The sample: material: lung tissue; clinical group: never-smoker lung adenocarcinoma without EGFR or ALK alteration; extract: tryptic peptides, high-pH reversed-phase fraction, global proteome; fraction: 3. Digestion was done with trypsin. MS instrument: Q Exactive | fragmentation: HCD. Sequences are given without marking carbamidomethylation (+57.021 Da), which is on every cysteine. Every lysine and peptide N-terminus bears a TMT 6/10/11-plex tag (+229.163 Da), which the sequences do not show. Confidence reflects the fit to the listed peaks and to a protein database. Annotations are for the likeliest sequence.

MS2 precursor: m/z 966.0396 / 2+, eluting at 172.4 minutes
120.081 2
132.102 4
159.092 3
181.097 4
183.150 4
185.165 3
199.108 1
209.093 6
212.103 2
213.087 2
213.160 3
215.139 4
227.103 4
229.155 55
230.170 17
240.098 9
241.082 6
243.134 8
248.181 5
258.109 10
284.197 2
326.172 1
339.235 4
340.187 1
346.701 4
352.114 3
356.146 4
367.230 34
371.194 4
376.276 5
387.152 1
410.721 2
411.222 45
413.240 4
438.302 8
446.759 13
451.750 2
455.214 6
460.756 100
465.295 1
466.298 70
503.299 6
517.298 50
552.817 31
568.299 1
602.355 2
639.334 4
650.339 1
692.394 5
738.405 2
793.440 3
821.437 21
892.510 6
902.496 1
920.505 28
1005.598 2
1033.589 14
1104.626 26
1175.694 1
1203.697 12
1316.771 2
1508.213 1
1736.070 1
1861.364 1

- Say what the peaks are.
  - y1, 132.102
- y2, 229.155
- b1, 367.230
- b2, 466.298
- b4, 692.394
- b5, 821.437
- b6, 920.505
- b7, 1033.589
- b7++, 517.298
- b8, 1104.626
- b8++, 552.817
- b9, 1203.697
- b9++, 602.355
- b10, 1316.771
- y3-H2O, 340.187
- b6-H2O, 902.496
- a1, 339.235
- a2, 438.302
- a5, 793.440
- a6, 892.510
- a7, 1005.598
- a9, 1175.694
- internal-VL-CO, 185.165
- internal-PE-CO, 199.108
- internal-PE-H2O, 209.093
- internal-VL, 213.160
- internal-LE-CO, 215.139
- internal-PE, 227.103
- internal-EQ-H2O, 240.098
- internal-LE, 243.134
- internal-EQ, 258.109
- internal-VLA, 284.197
- internal-VPE, 326.172
- internal-PEE, 356.146
- internal-LEQ, 371.194
- internal-EQE, 387.152
- internal-EVLA, 413.240
- internal-VPEE, 455.214
- internal-PEEVL, 568.299
- internal-PEEVLA, 639.334
- tag ion, 230.170

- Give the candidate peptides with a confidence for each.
  HVPEEVLAVLEQEPI
ID confidence: very strong, 99%

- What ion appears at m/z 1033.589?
  The ion b7 gives the peak at m/z 1033.589; it corresponds to the first 7 residues (HVPEEVL), charge 1+.

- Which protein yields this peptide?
  Bleomycin hydrolase (BLMH, Q13867), residues 428 to 442.

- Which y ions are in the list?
  y1 and y2.

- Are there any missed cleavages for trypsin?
  The peptide contains none.